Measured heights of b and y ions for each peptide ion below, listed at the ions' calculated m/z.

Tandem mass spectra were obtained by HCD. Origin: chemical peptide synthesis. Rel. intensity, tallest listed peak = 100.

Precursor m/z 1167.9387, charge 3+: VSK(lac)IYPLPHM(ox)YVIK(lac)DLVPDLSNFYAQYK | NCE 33
147.113, 22 y1
310.176, 11 y2
387.224, 36 b3
500.308, 21 b4
509.272, 28 y4
663.371, 11 b5
672.335, 15 y5
673.325, 11 y11(2+)
1020.479, 13 y8
1133.563, 20 y9
1345.642, 100 y11

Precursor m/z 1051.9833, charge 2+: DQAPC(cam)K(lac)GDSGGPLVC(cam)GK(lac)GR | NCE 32
175.119, 80 y1
232.140, 17 y2
244.093, 100 b2
315.130, 45 b3
412.183, 9 b4
432.257, 8 y3
489.278, 11 y4
621.756, 3 b12(2+)
1015.535, 16 y9
1072.557, 65 y10

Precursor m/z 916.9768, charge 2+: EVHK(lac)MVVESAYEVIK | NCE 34
147.113, 57 y1
229.118, 28 b2
260.197, 47 y2
366.177, 100 b3
488.308, 18 y4
566.293, 72 b4
697.334, 50 b5
796.402, 47 b6
809.440, 21 y7
938.483, 20 y8
1024.513, 17 b8
1037.551, 32 y9
1111.545, 21 b9
1136.620, 40 y10
1267.660, 76 y11
1467.776, 20 y12
1474.688, 15 b12

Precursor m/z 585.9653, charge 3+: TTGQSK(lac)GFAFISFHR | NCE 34
175.119, 25 y1
203.103, 20 b2
273.643, 3 y4(2+)
312.178, 11 y2
330.185, 6 y5(2+)
366.680, 2 b7(2+)
388.183, 3 b4
403.719, 2 y6(2+)
439.238, 2 y7(2+)
459.246, 19 y3
512.772, 1 y8(2+)
541.283, 3 y9(2+)
546.278, 100 y4
641.341, 5 y10(2+)
659.362, 52 y5
684.857, 5 y11(2+)
732.352, 5 b7
777.397, 5 y13(2+)
806.431, 49 y6
877.468, 38 y7
950.458, 5 b9
1024.536, 14 y8
1081.558, 46 y9
1281.674, 7 y10
1368.706, 10 y11

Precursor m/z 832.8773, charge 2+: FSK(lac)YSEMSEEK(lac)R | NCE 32
175.119, 30 y1
235.108, 7 b2
375.235, 18 y2
426.200, 1 y6(2+)
435.224, 37 b3
490.721, 1 y7(2+)
504.278, 12 y3
516.721, 1 b8(2+)
598.287, 4 b4
615.769, 1 y9(2+)
633.320, 10 y4
685.319, 2 b5
715.827, 3 y10(2+)
720.352, 36 y5
759.343, 1 y11(2+)
814.362, 2 b6
851.393, 40 y6
945.402, 1 b7
980.435, 32 y7
1032.434, 2 b8
1067.467, 100 y8
1230.531, 71 y9
1430.647, 6 y10
1517.679, 3 y11

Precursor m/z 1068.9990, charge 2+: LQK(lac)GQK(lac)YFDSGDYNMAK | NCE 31
147.113, 21 y1
218.150, 50 y2
242.150, 64 b2
349.190, 20 y3
442.266, 100 b3
463.233, 19 y4
499.287, 24 b4
569.301, 3 b8(2+)
626.297, 48 y5
627.346, 18 b5
741.324, 13 y6
755.830, 5 y12(2+)
798.345, 39 y7
827.462, 24 b6
848.370, 3 y14(2+)
885.377, 70 y8
948.428, 74 y15(2+)
960.428, 2 b15(2+)
990.525, 10 b7
1000.404, 56 y9
1012.457, 11 y16(2+)
1147.472, 84 y10
1252.621, 4 b9
1310.536, 77 y11
1510.652, 44 y12
1638.710, 10 y13
1695.732, 48 y14
1895.848, 11 y15

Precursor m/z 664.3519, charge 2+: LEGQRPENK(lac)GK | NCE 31
147.113, 46 y1
204.134, 74 y2
243.134, 40 b2
300.155, 7 b3
324.172, 1 y5(2+)
341.188, 1 b6(2+)
372.698, 1 y6(2+)
404.250, 33 y3
428.214, 4 b4
450.749, 1 y7(2+)
514.778, 2 y8(2+)
518.293, 21 y4
543.289, 100 y9(2+)
562.788, 13 b9(2+)
584.315, 33 b5
591.299, 7 b10(2+)
607.810, 44 y10(2+)
647.336, 23 y5
681.368, 2 b6
744.389, 36 y6
810.410, 29 b7
900.490, 12 y7
924.453, 27 b8
1028.548, 2 y8
1085.570, 32 y9
1124.569, 30 b9
1181.591, 33 b10
1214.612, 5 y10

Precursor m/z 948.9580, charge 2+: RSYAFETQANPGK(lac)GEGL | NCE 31
132.102, 8 y1
189.123, 19 y2
375.187, 13 y4
478.241, 8 b4
492.233, 3 b8(2+)
527.751, 1 b9(2+)
575.304, 5 y5
632.325, 8 y6
633.299, 2 b11(2+)
729.378, 80 y7
754.352, 22 b6
761.868, 5 b13(2+)
843.421, 1 y8
983.458, 8 b8
1054.495, 16 b9
1168.538, 100 b10
1322.612, 12 b12
1490.712, 2 y14
1522.729, 11 b13
1579.750, 2 b14

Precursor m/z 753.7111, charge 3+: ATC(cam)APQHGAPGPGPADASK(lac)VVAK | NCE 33
147.113, 39 y1
173.092, 31 b2
218.150, 91 y2
317.218, 43 y3
333.123, 3 b3
383.669, 9 b7(2+)
416.287, 20 y4
529.298, 86 y10(2+)
557.809, 12 y11(2+)
606.335, 81 y12(2+)
616.403, 13 y5
634.846, 20 y13(2+)
683.372, 100 y14(2+)
703.435, 41 y6
774.472, 63 y7
815.931, 22 y17(2+)
823.352, 20 b8
889.499, 83 y8
928.487, 41 y19(2+)
960.536, 56 y9
964.005, 15 y20(2+)
1057.589, 91 y10
1114.610, 71 y11
1211.663, 27 y12
1268.684, 25 y13
1365.737, 66 y14
1493.796, 12 y16

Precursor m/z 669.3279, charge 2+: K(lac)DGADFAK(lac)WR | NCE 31
175.119, 40 y1
316.150, 51 b2
361.198, 33 y2
373.172, 38 b3
390.214, 1 y5(2+)
444.209, 8 b4
559.236, 16 b5
561.314, 25 y3
582.272, 1 b9(2+)
632.351, 43 y4
777.341, 4 b7
779.420, 57 y5
894.447, 60 y6
965.484, 15 y7
977.457, 1 b8
1022.505, 100 y8
1137.532, 62 y9
1163.537, 1 b9

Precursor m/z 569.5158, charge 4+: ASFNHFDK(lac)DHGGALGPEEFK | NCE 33
147.113, 35 y1
159.076, 16 b2
294.181, 59 y2
325.163, 63 y5(2+)
353.674, 14 y6(2+)
420.188, 3 b4
423.224, 16 y3
486.213, 5 b13(3+)
552.266, 34 y4
557.247, 9 b5
571.285, 6 y11(2+)
619.292, 20 y16(3+)
628.799, 3 y12(2+)
636.276, 12 b10(2+)
649.319, 42 y5
657.306, 7 y17(3+)
661.294, 2 b18(3+)
664.786, 13 b11(2+)
693.297, 90 b12(2+)
704.315, 5 b6
706.329, 59 y18(3+)
706.341, 59 y6
728.816, 100 b13(2+)
735.340, 34 y19(3+)
785.358, 11 b14(2+)
786.370, 14 y14(2+)
813.868, 22 b15(2+)
819.342, 5 b7
819.425, 10 y7
859.905, 28 y15(2+)
890.462, 2 y8
928.434, 9 y16(2+)
947.483, 10 y9
985.456, 5 y17(2+)
1004.505, 21 y10
1019.458, 4 b8
1134.485, 9 b9
1141.564, 3 y11
1256.591, 2 y12
1385.587, 2 b12

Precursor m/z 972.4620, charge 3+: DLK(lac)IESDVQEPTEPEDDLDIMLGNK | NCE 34
147.113, 29 y1
229.118, 27 b2
261.156, 13 y2
318.177, 31 y3
429.234, 100 b3
431.261, 28 y4
542.318, 25 b4
562.302, 27 y5
675.386, 27 y6
680.327, 29 y12(2+)
790.413, 15 y7
873.420, 15 b7
1018.524, 12 y9
1133.551, 16 y10
1177.542, 13 b20(2+)
1262.593, 17 y11
1359.646, 60 y12
1686.789, 15 y15

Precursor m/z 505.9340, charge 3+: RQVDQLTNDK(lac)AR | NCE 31
175.119, 100 y1
192.621, 1 b3(2+)
246.156, 13 y2
250.135, 2 b4(2+)
281.153, 3 y4(2+)
285.167, 4 b2
314.164, 10 b5(2+)
338.175, 2 y5(2+)
370.706, 2 b6(2+)
384.235, 10 b3
446.272, 12 y3
499.262, 23 b4
561.299, 9 y4
627.321, 47 b5
675.342, 40 y5
740.405, 12 b6
776.390, 27 y6
841.453, 3 b7
889.474, 2 y7
1070.522, 1 b9
1231.628, 1 y10